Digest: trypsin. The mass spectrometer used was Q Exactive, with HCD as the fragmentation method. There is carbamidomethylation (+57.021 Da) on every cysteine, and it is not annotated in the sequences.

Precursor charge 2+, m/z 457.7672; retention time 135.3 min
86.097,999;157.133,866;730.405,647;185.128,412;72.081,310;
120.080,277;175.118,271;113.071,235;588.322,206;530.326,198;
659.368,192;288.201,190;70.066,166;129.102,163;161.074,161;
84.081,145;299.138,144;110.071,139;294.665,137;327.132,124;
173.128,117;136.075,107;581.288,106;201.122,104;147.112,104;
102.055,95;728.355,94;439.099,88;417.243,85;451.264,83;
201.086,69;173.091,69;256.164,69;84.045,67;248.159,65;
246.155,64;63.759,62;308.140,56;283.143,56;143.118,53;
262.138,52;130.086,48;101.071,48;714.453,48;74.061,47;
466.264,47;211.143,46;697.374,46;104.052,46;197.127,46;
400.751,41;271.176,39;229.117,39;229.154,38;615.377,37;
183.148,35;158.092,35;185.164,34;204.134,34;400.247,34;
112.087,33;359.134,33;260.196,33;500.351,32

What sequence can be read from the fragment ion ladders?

Precursor neutral mass is 913.520 Da (m/z 457.7672, charge state 2+).

We read the y series from the C-terminus, starting from water plus a proton (19.018):
y1 175.118: +156.100 = R
y2 288.201: +113.083 = L/I
y3 417.243: +129.042 = E
y4 530.326: +113.083 = L/I
y5 659.368: +129.042 = E
y6 730.405: +71.037 = A
From the final y ion to the whole peptide (MH+): 184.12 = a gap that may be A + L/I (this step gives no order)

Reading from the N-terminal end, the b series starts at a proton (1.007):
b2 185.128: +184.121 = a gap that may be A + L/I (this step gives no order)
b3 256.164: +71.036 = A

The steps fix <184.121>AELELR, where a mass stands for residues that they leave open. L = Leu or Ile.

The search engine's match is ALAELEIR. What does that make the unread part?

- AL: calculated 184.121, observed 184.121
Peptide mass: 913.523 Da (calculated).

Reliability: very high, 99%
Peaks accounted for: 84.045 imm E-H2O | 86.097 imm L/I | 102.055 imm E | 112.087 imm R-NH3 | 157.133 a2 | 158.092 y1-NH3 | 173.091 internal AE-CO | 175.118 y1 | 185.128 b2 | 201.086 internal AE | 256.164 b3 | 271.176 y2-NH3 | 288.201 y2 | 417.243 y3 | 530.326 y4 | 659.368 y5 | 730.405 y6